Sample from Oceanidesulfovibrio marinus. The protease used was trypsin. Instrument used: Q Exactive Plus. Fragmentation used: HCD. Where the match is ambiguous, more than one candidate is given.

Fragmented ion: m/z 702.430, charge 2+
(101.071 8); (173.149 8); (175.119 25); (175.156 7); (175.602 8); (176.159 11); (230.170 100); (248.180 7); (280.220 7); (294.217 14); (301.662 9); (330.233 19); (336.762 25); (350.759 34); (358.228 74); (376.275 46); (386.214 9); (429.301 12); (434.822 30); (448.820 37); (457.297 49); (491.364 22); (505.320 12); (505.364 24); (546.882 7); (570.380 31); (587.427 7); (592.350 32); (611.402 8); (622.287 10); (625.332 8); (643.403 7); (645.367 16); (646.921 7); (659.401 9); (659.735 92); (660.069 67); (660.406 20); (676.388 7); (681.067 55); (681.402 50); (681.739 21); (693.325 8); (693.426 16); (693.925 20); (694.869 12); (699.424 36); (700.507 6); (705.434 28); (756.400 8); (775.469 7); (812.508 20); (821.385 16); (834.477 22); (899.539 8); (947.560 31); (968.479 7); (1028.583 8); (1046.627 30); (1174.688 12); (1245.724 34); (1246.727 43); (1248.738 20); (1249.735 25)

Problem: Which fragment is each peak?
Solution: 376.275 y1 +K(+229.16), 505.320 y2 +E, 592.350 y3 +S, 705.434 y4 +L, 834.477 y5 +E, 947.560 y6 +L, 1046.627 y7 +V, 358.228 b1 +(+229.16)-Q, 457.297 b2 +V, 570.380 b3 +L, 699.424 b4 +E, 812.508 b5 +L, 899.539 b6 +S, 1028.583 b7 +E, 330.233 a1, 429.301 a2, 693.426 p-H2O++, 101.071 Q immonium, 230.170 whole tag, 693.925 p-H2O++ M+1

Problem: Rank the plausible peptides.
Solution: (+229.16)-QVLELSEK(+229.16) (confidence 99%)

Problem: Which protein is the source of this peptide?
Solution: protein-glutamate O-methyltransferase (E8L03_04350, A0ABX6ND97), residues 1128 to 1135.

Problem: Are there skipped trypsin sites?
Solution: No site was missed.

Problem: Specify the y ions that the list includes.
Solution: y1, y2, y3, y4, y5, y6 and y7.

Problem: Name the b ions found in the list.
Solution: b1, b2, b3, b4, b5, b6 and b7.